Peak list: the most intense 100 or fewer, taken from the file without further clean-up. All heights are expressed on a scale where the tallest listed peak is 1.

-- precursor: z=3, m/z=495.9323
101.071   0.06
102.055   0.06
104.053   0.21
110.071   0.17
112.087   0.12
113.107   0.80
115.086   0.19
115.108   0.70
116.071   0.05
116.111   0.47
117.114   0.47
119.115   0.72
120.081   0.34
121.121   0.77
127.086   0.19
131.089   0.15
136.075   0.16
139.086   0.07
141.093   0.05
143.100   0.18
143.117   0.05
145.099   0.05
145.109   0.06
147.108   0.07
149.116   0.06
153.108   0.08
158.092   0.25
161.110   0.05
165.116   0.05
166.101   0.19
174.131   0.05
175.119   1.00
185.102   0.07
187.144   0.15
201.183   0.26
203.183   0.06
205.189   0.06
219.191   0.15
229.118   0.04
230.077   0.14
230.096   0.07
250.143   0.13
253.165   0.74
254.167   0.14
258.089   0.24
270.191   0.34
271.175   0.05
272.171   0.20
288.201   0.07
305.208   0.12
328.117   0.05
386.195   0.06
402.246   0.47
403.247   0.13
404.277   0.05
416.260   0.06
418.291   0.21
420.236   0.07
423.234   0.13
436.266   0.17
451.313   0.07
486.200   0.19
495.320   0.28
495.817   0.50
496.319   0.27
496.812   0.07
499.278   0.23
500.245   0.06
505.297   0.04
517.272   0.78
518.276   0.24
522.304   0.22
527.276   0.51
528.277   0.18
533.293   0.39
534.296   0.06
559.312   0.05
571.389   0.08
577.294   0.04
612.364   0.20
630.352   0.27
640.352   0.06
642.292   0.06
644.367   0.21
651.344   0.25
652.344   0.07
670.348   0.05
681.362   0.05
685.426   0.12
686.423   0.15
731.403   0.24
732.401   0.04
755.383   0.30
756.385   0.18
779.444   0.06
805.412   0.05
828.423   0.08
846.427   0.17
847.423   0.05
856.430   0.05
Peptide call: IRPC(cam)IDTIDNLR
Certainty: 99%
Chemical formula: C62H108N20O20S
Calculated monoisotopic mass: 1484.7769 Da
Error: -1.3 ppm
Matched intensity: 61%
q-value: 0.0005
Order not shown by the fragments: I1-R2, P3-C4
Assignments:
ion	m/z
y1	175.119
y2	288.201
y3	402.246
y4	517.272
y5	630.352
y6	731.403
y7	846.427
b2	270.191
b4	527.276
b5	640.352
b6	755.383
b7	856.430
y1-NH3	158.092
y2-NH3	271.175
y4-NH3	500.245
y7-H2O	828.423
b2-NH3	253.165
b2-NH3++	127.086
a4	499.278
a5	612.364
internal ID	229.118
internal DN	230.077
internal PC(cam)-CO	230.096
internal PC(cam)	258.089
internal PC(cam)ID	486.200
immonium R-NH3	112.087
reporter ion	113.107
reporter ion	115.108
reporter ion	116.111
reporter ion	117.114
reporter ion	119.115
reporter ion	121.121
b2-NH3 iso1	254.167
y3 iso1	403.247
y4 iso1	518.276
b4 iso1	528.277
y6 iso1	732.401
b6 iso1	756.385
y7 iso1	847.423

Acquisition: The sample under study is from Ctenopharyngodon idella. Proteins were proteolysed with trypsin. The spectra were recorded on Q Exactive.